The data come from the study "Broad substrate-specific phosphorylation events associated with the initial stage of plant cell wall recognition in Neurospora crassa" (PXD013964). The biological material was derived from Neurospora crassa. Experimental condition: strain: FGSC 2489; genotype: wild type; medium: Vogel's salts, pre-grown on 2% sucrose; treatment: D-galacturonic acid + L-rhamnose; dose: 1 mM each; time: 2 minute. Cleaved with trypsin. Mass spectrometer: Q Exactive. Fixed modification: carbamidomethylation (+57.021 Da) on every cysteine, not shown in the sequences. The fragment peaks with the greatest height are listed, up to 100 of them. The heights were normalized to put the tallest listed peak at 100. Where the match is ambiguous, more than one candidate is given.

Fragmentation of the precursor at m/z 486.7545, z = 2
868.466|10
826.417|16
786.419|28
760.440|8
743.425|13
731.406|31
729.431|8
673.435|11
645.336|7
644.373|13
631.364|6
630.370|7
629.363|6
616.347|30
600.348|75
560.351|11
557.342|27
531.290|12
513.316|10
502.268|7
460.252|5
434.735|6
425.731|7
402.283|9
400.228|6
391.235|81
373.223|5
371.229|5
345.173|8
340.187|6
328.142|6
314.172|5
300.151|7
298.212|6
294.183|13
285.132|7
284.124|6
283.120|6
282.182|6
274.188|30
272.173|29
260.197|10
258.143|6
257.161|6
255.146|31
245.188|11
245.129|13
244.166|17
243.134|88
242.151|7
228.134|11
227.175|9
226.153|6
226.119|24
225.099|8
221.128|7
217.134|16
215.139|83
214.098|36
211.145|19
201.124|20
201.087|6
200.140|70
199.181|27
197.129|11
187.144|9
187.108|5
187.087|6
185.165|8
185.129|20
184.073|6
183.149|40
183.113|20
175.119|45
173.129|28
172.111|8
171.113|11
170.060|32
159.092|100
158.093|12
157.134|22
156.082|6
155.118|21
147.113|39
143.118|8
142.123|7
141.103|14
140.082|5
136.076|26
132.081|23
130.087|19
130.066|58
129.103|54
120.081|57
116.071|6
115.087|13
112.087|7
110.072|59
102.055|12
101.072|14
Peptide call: WWSLQPR (99%)
Elemental formula: C47H65N13O10
Calculated mass: 971.4977 Da
Mass error: -3.4 ppm
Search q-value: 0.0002
Protein: Uncharacterized protein (NCU09504, U9W2T6)
Protein positions: 323-329
Organism: Neurospora crassa
Stretches of unproven order: none
Peak annotations:
m/z 175.12: y1
m/z 272.17: y2
m/z 400.23: y3
m/z 513.32: y4
m/z 257.16: y4^2+
m/z 600.35: y5
m/z 786.42: y6
m/z 158.09: y1-17
m/z 255.15: y2-17
m/z 345.17: a2
m/z 101.07: imm. Q
m/z 112.09: imm. R-17
m/z 159.09: imm. W